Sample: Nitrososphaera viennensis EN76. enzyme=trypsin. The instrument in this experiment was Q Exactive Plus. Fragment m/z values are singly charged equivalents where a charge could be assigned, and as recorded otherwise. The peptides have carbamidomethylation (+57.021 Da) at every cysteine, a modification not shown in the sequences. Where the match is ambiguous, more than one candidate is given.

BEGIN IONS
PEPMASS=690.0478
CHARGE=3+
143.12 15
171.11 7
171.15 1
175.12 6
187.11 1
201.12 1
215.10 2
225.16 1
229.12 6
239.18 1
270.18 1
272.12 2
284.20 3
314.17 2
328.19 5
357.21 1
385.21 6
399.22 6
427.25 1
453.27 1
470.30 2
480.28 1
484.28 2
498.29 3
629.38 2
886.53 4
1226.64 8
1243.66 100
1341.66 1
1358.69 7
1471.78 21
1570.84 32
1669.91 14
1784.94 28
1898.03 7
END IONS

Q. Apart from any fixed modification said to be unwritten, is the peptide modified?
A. None to report.

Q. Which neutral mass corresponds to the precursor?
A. 2067.122 Da, where the mass equals 3 times (m/z − 1.00728).

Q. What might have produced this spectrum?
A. GIIDVVIDPMETRPMIIR
P(correct): 99%

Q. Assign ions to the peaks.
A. 143.12 a2, 171.11 b2, 175.12 y1, 187.11 DV-CO internal, 201.12 ID-CO internal, 215.10 DV internal, 229.12 ID internal, 284.20 b3, 314.17 DVV internal, 328.19 IDV internal, 399.22 b4, 427.25 IDVV internal, 470.30 a5, 480.28 b5-H2O, 498.29 b5, 629.38 y5, 886.53 y7, 1226.64 y10-NH3, 1243.66 y10, 1341.66 y11-NH3, 1358.69 y11, 1471.78 y12, 1570.84 y13, 1669.91 y14, 1784.94 y15, 1898.03 y16

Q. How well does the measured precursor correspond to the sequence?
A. Computed m/z 690.0480, giving -0.2 ppm error.

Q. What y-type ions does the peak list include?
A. y1, y5, y7, y10, y11, y12, y13, y14, y15 and y16.

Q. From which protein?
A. Acetyl-CoA/ propionyl-CoA carboxylase, carboxyltransferase subunit (accB, A0A060HG54), residues 475 to 492.

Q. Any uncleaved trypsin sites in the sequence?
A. No.